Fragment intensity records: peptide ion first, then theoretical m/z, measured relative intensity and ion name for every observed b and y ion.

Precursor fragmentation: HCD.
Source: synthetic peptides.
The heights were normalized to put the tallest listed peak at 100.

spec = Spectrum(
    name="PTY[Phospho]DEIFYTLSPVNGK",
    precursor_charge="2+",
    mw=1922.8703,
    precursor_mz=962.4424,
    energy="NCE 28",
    peak_list=[
    (147.113, 4, "y(1)"),
    (204.134, 4, "y(2)"),
    (318.177, 33, "y(3)"),
    (442.137, 20, "b(3)"),
    (514.298, 100, "y(5)"),
    (557.164, 33, "b(4)"),
    (601.330, 67, "y(6)"),
    (686.207, 70, "b(5)"),
    (714.414, 23, "y(7)"),
    (799.291, 65, "b(6)"),
    (815.462, 53, "y(8)"),
    (946.359, 31, "b(7)"),
    (978.525, 63, "y(9)"),
    (1109.423, 18, "b(8)"),
    (1125.594, 100, "y(10)"),
    (1238.678, 19, "y(11)"),
    (1725.777, 6, "y(14)")
]
)

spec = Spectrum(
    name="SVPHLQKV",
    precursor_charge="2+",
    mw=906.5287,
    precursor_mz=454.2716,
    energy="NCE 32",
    peak_list=[
    (118.086, 6, "y(1)"),
    (187.108, 20, "b(2)"),
    (246.181, 20, "y(2)"),
    (312.695, 30, "y(5)(2+)"),
    (361.221, 100, "y(6)(2+)"),
    (374.240, 9, "y(3)"),
    (410.756, 1, "y(7)(2+)"),
    (421.219, 2, "b(4)"),
    (487.324, 27, "y(4)"),
    (534.303, 1, "b(5)"),
    (624.383, 24, "y(5)"),
    (662.362, 2, "b(6)"),
    (721.436, 64, "y(6)")
]
)

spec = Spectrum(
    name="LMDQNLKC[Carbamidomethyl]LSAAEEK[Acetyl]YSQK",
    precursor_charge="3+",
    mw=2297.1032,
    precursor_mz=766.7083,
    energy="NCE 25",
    peak_list=[
    (147.113, 20, "y(1)"),
    (245.132, 19, "b(2)"),
    (275.171, 4, "y(2)"),
    (360.159, 7, "b(3)"),
    (362.203, 34, "y(3)"),
    (412.711, 3, "y(6)(2+)"),
    (477.232, 4, "y(7)(2+)"),
    (502.239, 10, "b(8)(2+)"),
    (512.751, 20, "y(8)(2+)"),
    (525.267, 39, "y(4)"),
    (548.269, 3, "y(9)(2+)"),
    (558.781, 4, "b(9)(2+)"),
    (591.786, 3, "y(10)(2+)"),
    (602.297, 22, "b(10)(2+)"),
    (637.815, 12, "b(11)(2+)"),
    (673.334, 16, "b(12)(2+)"),
    (695.372, 48, "y(5)"),
    (715.344, 20, "b(6)"),
    (737.855, 14, "b(13)(2+)"),
    (792.390, 14, "y(13)(2+)"),
    (824.415, 55, "y(6)"),
    (848.932, 9, "y(14)(2+)"),
    (887.429, 17, "b(15)(2+)"),
    (905.954, 13, "y(15)(2+)"),
    (953.457, 77, "y(7)"),
    (968.961, 3, "b(16)(2+)"),
    (969.983, 11, "y(16)(2+)"),
    (1003.470, 20, "b(8)"),
    (1012.477, 4, "b(17)(2+)"),
    (1024.495, 81, "y(8)"),
    (1027.497, 100, "y(17)(2+)"),
    (1076.506, 4, "b(18)(2+)"),
    (1093.017, 18, "y(18)(2+)"),
    (1095.532, 40, "y(9)"),
    (1116.554, 16, "b(9)"),
    (1182.564, 41, "y(10)"),
    (1203.586, 16, "b(10)"),
    (1274.623, 8, "b(11)"),
    (1345.660, 4, "b(12)"),
    (1455.678, 4, "y(12)")
]
)

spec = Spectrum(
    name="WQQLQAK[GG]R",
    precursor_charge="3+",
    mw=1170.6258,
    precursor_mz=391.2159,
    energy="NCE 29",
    peak_list=[
    (175.119, 28, "y(1)"),
    (244.651, 2, "y(3)(2+)"),
    (315.145, 42, "b(2)"),
    (417.257, 30, "y(2)"),
    (443.204, 39, "b(3)"),
    (488.294, 100, "y(3)"),
    (556.288, 12, "b(4)"),
    (616.353, 29, "y(4)"),
    (729.437, 8, "y(5)")
]
)

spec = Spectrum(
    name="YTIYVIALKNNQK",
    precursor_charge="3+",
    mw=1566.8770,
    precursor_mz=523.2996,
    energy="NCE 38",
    peak_list=[
    (147.113, 20, "y(1)"),
    (265.118, 60, "b(2)"),
    (275.171, 7, "y(2)"),
    (372.722, 13, "y(6)(2+)"),
    (378.202, 60, "b(3)"),
    (389.214, 20, "y(3)"),
    (408.240, 33, "y(7)(2+)"),
    (464.782, 53, "y(8)(2+)"),
    (503.257, 67, "y(4)"),
    (514.317, 27, "y(9)(2+)"),
    (595.848, 27, "y(10)(2+)"),
    (631.352, 60, "y(5)"),
    (652.390, 7, "y(11)(2+)"),
    (744.436, 53, "y(6)"),
    (815.473, 100, "y(7)"),
    (928.557, 73, "y(8)"),
    (1027.626, 27, "y(9)"),
    (1190.689, 13, "y(10)")
]
)

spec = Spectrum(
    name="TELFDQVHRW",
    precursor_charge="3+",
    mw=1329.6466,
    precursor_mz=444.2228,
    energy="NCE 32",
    peak_list=[
    (205.097, 10, "y(1)"),
    (231.098, 60, "b(2)"),
    (249.632, 9, "y(3)(2+)"),
    (299.166, 3, "y(4)(2+)"),
    (344.182, 8, "b(3)"),
    (361.198, 43, "y(2)"),
    (363.196, 7, "y(5)(2+)"),
    (420.709, 27, "y(6)(2+)"),
    (485.735, 6, "b(8)(2+)"),
    (494.243, 45, "y(7)(2+)"),
    (498.257, 92, "y(3)"),
    (550.785, 16, "y(8)(2+)"),
    (597.326, 58, "y(4)"),
    (725.384, 53, "y(5)"),
    (840.411, 100, "y(6)"),
    (987.480, 35, "y(7)")
]
)

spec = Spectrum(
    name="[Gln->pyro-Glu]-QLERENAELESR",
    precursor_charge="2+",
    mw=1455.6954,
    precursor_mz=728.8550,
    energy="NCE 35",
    peak_list=[
    (175.119, 33, "y(1)"),
    (225.123, 8, "b(2)"),
    (262.151, 100, "y(2)"),
    (391.194, 11, "y(3)"),
    (412.698, 4, "b(7)(2+)"),
    (504.278, 29, "y(4)"),
    (510.267, 9, "b(4)"),
    (552.276, 26, "y(9)(2+)"),
    (633.320, 14, "y(5)"),
    (639.310, 6, "b(5)"),
    (704.357, 18, "y(6)"),
    (753.353, 10, "b(6)"),
    (818.400, 18, "y(7)"),
    (824.390, 14, "b(7)"),
    (947.443, 24, "y(8)"),
    (953.432, 55, "b(8)"),
    (1066.516, 18, "b(9)"),
    (1195.559, 51, "b(10)"),
    (1282.591, 7, "b(11)")
]
)